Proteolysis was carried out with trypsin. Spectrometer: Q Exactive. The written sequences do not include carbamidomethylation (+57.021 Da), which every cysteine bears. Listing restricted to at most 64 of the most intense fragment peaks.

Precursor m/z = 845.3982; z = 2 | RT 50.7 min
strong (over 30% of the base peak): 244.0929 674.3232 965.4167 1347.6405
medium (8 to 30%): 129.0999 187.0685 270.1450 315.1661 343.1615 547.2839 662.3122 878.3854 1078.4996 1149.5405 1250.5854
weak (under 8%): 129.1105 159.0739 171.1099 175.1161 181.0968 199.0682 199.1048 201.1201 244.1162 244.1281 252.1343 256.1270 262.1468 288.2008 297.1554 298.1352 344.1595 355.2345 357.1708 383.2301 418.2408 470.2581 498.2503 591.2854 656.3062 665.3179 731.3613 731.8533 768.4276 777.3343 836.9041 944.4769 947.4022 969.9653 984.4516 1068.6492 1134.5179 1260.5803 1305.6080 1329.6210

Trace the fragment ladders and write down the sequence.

With a charge of 2+, the precursor at m/z 845.3982 amounts to 1688.782 Da as a neutral molecule.

y ladder from the C-terminus, baseline water + proton = 19.018:
y1 175.1161: +156.0983 = R
y? 418.2408: +243.1247 = tentatively D + K, or R + S, order unknown
y? 547.2839: +129.0431 = E
y? 662.3122: +115.0283 = D
y? 777.3343: +115.0221 = D
y? 878.3854: +101.0511 = T
y? 965.4167: +87.0313 = S
y? 1078.4996: +113.0829 = L/I
y? 1149.5405: +71.0409 = A
y? 1250.5854: +101.0449 = T
y? 1347.6405: +97.0551 = P
The gap from the last y ion to the whole peptide (MH+) is 342.15, which corresponds to an unresolved gap

The b-ion series, read from the N-terminus, with a start of 1.007 (one proton):
b? 187.0685: +186.0612 = tentatively W, or A + D, or E + G, order unknown
b? 244.0929: +57.0244 = G
b? 343.1615: +99.0686 = V

That gives {186.0612}GVPTALSTDDE{243.1247}R; these steps do not settle the rest. Read L as L or I.

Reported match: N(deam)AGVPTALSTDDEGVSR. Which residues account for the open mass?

Gap 186.0612 -> N(deam)A (186.064)
Gap 243.1247 -> GVS (243.122)
Its calculated mass is 1688.785 Da, and the precursor gives 1688.782.

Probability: 95%
Assigned peaks: a2 = 159.0739; y1 = 175.1161; b2 = 187.0685; b3 = 244.0929; internal-GVS = 244.1281; internal-PTA-H2O = 252.1343; internal-PTA = 270.1450; a4 = 315.1661; b4 = 343.1615; internal-PTAL = 383.2301; y4 = 418.2408; internal-PTALS = 470.2581; y5 = 547.2839; y6 = 662.3122; y13-H2O²⁺ = 665.3179; y13²⁺ = 674.3232; y7 = 777.3343; y8 = 878.3854; y9-H2O = 947.4022; y9 = 965.4167; y10 = 1078.4996; y11 = 1149.5405; y12 = 1250.5854; y13-H2O = 1329.6210; y13 = 1347.6405